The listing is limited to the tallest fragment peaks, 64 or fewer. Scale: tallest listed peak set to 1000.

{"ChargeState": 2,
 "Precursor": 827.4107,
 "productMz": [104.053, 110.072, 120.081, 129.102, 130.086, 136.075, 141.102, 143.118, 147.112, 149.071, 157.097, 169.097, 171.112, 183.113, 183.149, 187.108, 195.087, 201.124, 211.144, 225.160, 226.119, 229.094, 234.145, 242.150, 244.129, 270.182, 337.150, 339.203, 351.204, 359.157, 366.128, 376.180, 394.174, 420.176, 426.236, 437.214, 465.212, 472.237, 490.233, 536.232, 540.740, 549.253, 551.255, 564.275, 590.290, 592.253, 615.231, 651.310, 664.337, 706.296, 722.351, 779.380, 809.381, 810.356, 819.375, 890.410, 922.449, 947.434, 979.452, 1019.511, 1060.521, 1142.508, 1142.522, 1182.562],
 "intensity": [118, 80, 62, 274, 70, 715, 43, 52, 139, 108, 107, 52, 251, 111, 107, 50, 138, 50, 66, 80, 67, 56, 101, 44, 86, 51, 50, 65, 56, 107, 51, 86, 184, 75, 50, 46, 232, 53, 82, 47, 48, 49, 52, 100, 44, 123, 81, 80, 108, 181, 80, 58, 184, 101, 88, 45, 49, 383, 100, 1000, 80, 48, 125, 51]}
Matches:
* IGVSDYPLSASVAC(cam)SK 99%
Precursor error: -0.7 ppm; Backbone bonds with an ion: 13 of 15; Source protein: Ribosomal RNA small subunit methyltransferase NEP1 (DASC09_000390, A0AAV5QEE1); Position in protein: 220-235; Measured neutral mass: 1652.807 Da
Peak annotations: y1 147.112, y2 234.145, y3 394.174, y4 465.212, y5 564.275, y6 651.310, y7 722.351, y8 809.381, y9 922.449, y10 1019.511, y11 1182.562, b2 171.112, b3 270.182, b5 472.237, y1-18 129.102, y1-17 130.086, b4-18 339.203, a2 143.118, int. GV 157.097, int. VS-18 169.097, int. LS-18 183.113, int. PL-28 183.149, int. VS 187.108, int. LS 201.124, int. PL 211.144, int. GVS-18 226.119, int. GVS 244.129, int. GVSD 359.157, int. SDY 366.128, imm. Y 136.075

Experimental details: The digesting enzyme was trypsin. For these measurements the instrument was Q Exactive. Processing: isotope clusters collapsed and converted to charge 1; other peaks left as measured.